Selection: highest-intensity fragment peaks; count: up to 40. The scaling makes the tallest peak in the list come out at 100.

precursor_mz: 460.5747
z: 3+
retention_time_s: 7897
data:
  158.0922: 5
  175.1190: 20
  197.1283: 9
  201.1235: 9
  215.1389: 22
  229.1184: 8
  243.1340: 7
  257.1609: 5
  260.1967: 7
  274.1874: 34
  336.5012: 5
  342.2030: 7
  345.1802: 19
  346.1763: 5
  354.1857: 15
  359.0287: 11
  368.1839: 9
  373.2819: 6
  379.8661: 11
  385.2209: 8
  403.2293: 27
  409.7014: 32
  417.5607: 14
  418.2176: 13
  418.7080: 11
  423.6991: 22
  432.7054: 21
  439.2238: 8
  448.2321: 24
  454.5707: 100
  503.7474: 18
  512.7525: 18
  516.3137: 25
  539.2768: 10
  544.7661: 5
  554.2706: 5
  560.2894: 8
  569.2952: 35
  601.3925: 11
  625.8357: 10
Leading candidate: ELLELVELEVR with a calcium ion in place of two protons (+37.947 Da); the site is not settled, good, 90%
Neutral mass: 1378.702 Da
Fragment assignments: 454.5707 = parent-H2O+++, 569.2952 = y9++, 274.1874 = y2, 403.2293 = y3, 516.3137 = y4, 215.1389 = a2, 175.1190 = y1, 512.7525 = y8++, 503.7474 = y8-H2O++, 417.5607 = y10+++, 379.8661 = y9+++, 625.8357 = y10++, 201.1235 = int. VE-CO, 560.2894 = y9-H2O++, 229.1184 = int. VE, 385.2209 = y3-H2O, 243.1340 = b2, 342.2030 = int. LVE, 257.1609 = y2-NH3, 158.0922 = y1-NH3

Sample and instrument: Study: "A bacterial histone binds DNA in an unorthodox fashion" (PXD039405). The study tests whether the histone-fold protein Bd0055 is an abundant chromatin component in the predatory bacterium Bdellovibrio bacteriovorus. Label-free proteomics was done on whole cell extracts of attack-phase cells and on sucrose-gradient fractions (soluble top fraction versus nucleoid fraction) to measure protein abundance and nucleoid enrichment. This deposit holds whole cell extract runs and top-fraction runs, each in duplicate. Sample conditions: organism: Bdellovibrio bacteriovorus; material: cells; extract: whole cell extract; method: Q Exactive, HCD, 120 min gradient. The protease used was trypsin. These are HCD spectra.